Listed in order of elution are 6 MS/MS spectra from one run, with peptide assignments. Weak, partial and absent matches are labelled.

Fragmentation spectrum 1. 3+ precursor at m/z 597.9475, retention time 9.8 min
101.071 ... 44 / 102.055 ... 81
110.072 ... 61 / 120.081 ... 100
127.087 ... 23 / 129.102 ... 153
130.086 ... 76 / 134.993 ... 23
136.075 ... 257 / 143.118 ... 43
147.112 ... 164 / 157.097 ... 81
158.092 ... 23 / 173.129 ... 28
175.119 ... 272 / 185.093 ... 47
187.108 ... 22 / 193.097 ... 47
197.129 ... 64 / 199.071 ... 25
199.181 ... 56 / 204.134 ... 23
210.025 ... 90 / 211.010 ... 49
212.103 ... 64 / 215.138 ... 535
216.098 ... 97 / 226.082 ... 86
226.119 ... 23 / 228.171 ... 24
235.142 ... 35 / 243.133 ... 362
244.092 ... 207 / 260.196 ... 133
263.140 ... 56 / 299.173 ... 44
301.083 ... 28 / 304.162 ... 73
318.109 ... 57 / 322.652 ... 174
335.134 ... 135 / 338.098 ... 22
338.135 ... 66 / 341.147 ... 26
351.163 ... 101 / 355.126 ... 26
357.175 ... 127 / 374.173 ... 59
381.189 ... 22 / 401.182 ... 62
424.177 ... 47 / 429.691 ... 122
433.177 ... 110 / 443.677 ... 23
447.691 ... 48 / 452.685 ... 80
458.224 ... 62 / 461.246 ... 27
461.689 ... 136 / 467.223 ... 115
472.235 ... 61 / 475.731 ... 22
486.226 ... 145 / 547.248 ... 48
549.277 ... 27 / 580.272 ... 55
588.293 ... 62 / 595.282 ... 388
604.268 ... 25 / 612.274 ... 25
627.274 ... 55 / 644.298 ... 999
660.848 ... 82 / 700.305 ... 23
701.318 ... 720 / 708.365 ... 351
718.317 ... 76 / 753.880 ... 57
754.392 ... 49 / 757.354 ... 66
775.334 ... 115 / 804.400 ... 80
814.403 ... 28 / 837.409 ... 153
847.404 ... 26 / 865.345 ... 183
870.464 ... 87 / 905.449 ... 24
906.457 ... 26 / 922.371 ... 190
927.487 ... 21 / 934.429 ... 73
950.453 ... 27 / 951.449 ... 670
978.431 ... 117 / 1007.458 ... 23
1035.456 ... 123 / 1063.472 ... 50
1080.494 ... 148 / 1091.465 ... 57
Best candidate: SVH(+57.02)GSSYM(+15.99)LLPNEER
Match confidence: 35%
Other contenders: (+57.02)-SVHGSSYM(+15.99)LLPNEER, probability 35%
Fragment ions, assuming the first: E immonium at 102.055, H immonium at 110.072, Y immonium at 136.075, y1-NH3 at 158.092, y1 at 175.119, b2 at 187.108, y2 at 304.162, y5++ at 322.652, internal SSY at 338.135, internal PNE at 341.147, b3 at 381.189, b8-H2O++ at 452.685, b8++ at 461.689, y4 at 547.248, b6 at 612.274, y5-NH3 at 627.274, y5 at 644.298, b7 at 775.334, y7 at 870.464, b8 at 922.371, a9 at 1007.458, b9 at 1035.456

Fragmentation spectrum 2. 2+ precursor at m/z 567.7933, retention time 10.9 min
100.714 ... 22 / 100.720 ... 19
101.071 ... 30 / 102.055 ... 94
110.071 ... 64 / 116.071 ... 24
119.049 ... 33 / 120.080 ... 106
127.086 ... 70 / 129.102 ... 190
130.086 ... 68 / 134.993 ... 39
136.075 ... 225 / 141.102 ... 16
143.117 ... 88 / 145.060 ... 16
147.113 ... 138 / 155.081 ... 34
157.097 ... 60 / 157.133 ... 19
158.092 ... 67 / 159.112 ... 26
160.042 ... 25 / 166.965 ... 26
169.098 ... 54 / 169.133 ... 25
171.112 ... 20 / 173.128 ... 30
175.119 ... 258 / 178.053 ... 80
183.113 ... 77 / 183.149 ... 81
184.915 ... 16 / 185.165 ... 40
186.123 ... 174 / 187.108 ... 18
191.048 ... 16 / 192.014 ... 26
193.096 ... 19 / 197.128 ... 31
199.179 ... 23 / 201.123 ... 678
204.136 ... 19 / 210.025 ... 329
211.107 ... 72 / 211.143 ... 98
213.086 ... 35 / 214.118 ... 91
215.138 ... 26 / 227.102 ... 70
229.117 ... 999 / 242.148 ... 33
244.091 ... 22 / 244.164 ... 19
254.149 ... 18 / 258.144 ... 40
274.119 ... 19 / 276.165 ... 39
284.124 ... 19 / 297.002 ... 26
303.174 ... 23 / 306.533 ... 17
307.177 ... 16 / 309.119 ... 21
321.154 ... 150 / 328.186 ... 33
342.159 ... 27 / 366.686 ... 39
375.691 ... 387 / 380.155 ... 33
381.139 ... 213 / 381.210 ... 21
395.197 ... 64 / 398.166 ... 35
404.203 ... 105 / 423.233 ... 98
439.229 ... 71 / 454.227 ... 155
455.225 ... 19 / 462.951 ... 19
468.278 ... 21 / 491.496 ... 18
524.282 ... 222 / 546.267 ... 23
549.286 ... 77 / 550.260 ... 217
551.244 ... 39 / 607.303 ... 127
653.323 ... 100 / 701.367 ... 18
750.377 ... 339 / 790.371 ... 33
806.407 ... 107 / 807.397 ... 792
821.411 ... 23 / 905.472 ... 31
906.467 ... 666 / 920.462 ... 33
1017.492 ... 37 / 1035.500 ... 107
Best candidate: VEVGPQ(+0.98)TFTR
Match confidence: 99%
Other contenders: none
Precursor mass error: +0.3 ppm | Share of listed intensity explained: 60% | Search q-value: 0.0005
Fragment ions: E immonium at 102.055, F immonium at 120.080, internal GP-CO at 127.086, internal VG-CO at 129.102, internal GP at 155.081, internal VG at 157.097, y1-NH3 at 158.092, y1 at 175.119, a2 at 201.123, b2-H2O at 211.107, internal PQ(+0.98) at 227.102, b2 at 229.117, internal VGP at 254.149, y2 at 276.165, internal GPQ(+0.98) at 284.124, b3 at 328.186, y6-H2O++ at 366.686, y6++ at 375.691, y7-H2O++ at 395.197, y7++ at 404.203, y3 at 423.233, y4 at 524.282, y5 at 653.323, y6 at 750.377, y7-NH3 at 790.371, y7 at 807.397, y8 at 906.467, y9-H2O at 1017.492, y9 at 1035.500

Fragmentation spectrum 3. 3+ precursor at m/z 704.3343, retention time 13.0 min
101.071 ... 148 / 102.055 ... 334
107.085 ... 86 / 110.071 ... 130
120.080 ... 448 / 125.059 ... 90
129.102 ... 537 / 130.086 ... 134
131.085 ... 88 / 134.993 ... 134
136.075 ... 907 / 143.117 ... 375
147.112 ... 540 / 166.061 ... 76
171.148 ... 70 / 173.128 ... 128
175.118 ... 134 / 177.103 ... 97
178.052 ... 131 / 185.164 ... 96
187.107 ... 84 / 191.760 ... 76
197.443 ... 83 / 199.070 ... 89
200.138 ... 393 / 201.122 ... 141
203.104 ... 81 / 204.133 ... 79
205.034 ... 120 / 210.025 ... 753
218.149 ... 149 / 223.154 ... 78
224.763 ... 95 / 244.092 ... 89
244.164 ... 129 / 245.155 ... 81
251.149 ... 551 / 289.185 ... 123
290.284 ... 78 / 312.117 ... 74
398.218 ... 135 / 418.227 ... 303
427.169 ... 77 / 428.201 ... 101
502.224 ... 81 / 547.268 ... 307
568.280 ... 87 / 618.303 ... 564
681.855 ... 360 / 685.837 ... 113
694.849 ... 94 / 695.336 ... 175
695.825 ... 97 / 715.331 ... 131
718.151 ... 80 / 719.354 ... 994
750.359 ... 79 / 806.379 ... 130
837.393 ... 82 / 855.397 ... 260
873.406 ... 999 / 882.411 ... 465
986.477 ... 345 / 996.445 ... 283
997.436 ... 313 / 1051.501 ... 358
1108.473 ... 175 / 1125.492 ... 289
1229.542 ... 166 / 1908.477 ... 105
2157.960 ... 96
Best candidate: LHFTSETGIQN(+0.98)YTAEEAAK
Match confidence: 85%
Other contenders: none
Precursor mass error: -2.1 ppm | Share of listed intensity explained: 64% | Protein match: Catalase-A (catA, O77229) | Species: Dictyostelium discoideum
Fragment ions: Q immonium at 101.071, E immonium at 102.055, H immonium at 110.071, F immonium at 120.080, y1-H2O at 129.102, y1-NH3 at 130.086, Y immonium at 136.075, y1 at 147.112, y2-H2O at 200.138, y2-NH3 at 201.122, y2 at 218.149, a2 at 223.154, internal QN(+0.98) at 244.092, b2 at 251.149, y3 at 289.185, b3 at 398.218, y4 at 418.227, b8-H2O++ at 428.201, y5 at 547.268, b5-H2O at 568.280, y6 at 618.303, b6 at 715.331, y7 at 719.354, b8-H2O at 855.397, b8 at 873.406, y8 at 882.411, b9 at 986.477, y9 at 997.436, y10-NH3 at 1108.473, y10 at 1125.492

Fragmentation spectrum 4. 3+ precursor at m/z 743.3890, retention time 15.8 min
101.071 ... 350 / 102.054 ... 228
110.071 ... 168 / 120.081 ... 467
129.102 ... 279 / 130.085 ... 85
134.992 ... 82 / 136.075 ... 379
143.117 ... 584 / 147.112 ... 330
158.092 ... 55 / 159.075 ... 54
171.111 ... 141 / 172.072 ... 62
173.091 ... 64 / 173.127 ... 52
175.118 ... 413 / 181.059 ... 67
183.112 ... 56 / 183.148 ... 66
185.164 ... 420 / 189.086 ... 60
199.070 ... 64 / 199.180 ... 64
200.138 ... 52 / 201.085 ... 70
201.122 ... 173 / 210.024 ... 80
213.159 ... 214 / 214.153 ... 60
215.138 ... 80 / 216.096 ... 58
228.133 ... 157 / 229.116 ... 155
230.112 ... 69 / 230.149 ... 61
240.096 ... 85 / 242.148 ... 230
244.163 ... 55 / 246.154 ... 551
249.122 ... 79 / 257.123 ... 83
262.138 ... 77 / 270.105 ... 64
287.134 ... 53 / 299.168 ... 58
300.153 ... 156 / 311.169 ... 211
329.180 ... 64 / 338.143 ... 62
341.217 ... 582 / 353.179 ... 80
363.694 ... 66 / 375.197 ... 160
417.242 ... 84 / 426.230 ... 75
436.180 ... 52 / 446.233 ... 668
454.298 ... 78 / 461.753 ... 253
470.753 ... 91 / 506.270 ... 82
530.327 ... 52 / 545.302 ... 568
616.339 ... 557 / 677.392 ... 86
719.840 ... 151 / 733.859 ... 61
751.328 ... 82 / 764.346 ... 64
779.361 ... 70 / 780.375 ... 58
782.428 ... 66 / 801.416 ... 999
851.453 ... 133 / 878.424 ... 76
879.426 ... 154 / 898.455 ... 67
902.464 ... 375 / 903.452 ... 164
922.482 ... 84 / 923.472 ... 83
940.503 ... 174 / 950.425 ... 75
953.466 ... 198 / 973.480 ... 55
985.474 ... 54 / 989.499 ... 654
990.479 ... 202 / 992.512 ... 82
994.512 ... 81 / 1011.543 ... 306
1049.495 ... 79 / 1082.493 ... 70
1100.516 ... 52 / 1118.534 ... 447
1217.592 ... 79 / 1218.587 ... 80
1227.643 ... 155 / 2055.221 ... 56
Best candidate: LVQLQAQ(+0.98)SAAVESTGQAVAEAR
Match confidence: 50%
Other contenders: LVQLQ(+0.98)AQSAAVESTGQAVAEAR, probability 45%
Protein match: Major vault protein beta (mvpB, P54659) | Species: Dictyostelium discoideum
Fragment ions, assuming the first: Q immonium at 101.071, E immonium at 102.054, internal AV-CO at 143.117, y1-NH3 at 158.092, internal SA at 159.075, internal AV at 171.111, internal AQ(+0.98)-CO at 173.091, y1 at 175.118, a2 at 185.164, internal ST at 189.086, internal VQ-CO at 200.138, internal AQ(+0.98) at 201.085, internal VE-CO at 201.122, b2 at 213.159, internal QL-CO at 214.153, internal VQ at 228.133, internal VE at 229.116, internal SAA at 230.112, internal QL at 242.148, y2 at 246.154, internal GQA at 257.123, internal TGQ at 287.134, internal QAV at 299.168, internal AVE at 300.153, internal SAAV at 329.180, b3 at 341.217, y7-H2O++ at 363.694, y3 at 375.197, y4 at 446.233, b4 at 454.298, y5 at 545.302, y6 at 616.339, b7 at 782.428, y8 at 801.416, b8-H2O at 851.453, y9 at 902.464, b9-NH3 at 923.472, b9 at 940.503, y10 at 989.499, b10-NH3 at 994.512, b10 at 1011.543, y11-H2O at 1100.516, y11 at 1118.534

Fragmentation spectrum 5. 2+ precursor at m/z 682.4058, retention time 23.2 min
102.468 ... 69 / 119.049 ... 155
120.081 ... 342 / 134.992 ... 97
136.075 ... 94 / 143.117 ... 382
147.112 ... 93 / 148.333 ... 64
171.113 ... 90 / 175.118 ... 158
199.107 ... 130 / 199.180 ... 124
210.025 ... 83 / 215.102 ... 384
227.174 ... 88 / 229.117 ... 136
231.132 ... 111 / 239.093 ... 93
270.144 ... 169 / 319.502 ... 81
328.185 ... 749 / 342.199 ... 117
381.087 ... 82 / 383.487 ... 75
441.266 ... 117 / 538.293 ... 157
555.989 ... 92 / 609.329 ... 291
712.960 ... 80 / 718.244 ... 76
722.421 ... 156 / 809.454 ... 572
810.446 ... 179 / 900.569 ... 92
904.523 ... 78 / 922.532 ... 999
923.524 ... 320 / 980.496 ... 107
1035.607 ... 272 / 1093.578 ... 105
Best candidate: VDLILSLASLYR with an M+1 precursor
Match confidence: 99%
Other contenders: none
Share of listed intensity explained: 59% | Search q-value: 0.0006 | Protein match: Uncharacterized protein (DDB_G0281909, Q54T96) | Species: Dictyostelium discoideum
Fragment ions: Y immonium at 136.075, y1 at 175.118, internal LI-CO at 199.180, b2 at 215.102, internal LI at 227.174, internal DL at 229.117, b3 at 328.185, internal DLI at 342.199, b4 at 441.266, y4 at 538.293, y5 at 609.329, y6 at 722.421, y7 at 809.454, y8-H2O at 904.523, y8 at 922.532, y9 at 1035.607

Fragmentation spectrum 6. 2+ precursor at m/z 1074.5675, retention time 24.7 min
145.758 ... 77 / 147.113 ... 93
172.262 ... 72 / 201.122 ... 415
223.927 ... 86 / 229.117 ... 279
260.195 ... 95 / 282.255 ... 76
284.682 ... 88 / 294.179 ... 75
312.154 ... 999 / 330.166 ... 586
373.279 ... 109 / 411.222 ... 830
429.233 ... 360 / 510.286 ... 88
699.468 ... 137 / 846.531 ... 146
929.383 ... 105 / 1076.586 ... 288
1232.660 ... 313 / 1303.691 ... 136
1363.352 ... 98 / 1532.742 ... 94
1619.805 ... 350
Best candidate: DLTVVSN(+0.98)NAGVDDFGLGVLLK with an M+1 precursor
Match confidence: 50%
Other contenders: DLTVVSNN(+0.98)AGVDDFGLGVLLK with an M+1 precursor, probability 40%
Protein match: Probable succinyl-CoA:3-ketoacid coenzyme A transferase, mitochondrial (oxct1, Q54JD9) | Species: Dictyostelium discoideum
Fragment ions, assuming the first: y1 at 147.113, a2 at 201.122, b2 at 229.117, y2 at 260.195, b3-H2O at 312.154, b3 at 330.166, y3 at 373.279, b4-H2O at 411.222, b4 at 429.233, b5-H2O at 510.286, y7 at 699.468, y8 at 846.531, y10 at 1076.586, y12 at 1232.660, y13 at 1303.691, y16 at 1619.805

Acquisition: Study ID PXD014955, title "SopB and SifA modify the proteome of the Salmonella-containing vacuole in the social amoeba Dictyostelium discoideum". Species in the dataset: Dictyostelium discoideum and Salmonella enterica subsp. enterica serovar Typhimurium str. 14028S. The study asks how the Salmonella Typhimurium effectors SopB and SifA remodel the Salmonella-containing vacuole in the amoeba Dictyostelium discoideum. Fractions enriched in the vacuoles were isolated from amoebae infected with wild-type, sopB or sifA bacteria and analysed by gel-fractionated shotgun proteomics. Experimental condition: fraction: gel slice 5. Protein digestion was performed with trypsin. For these measurements the instrument was Q Exactive and fragmentation was done by HCD.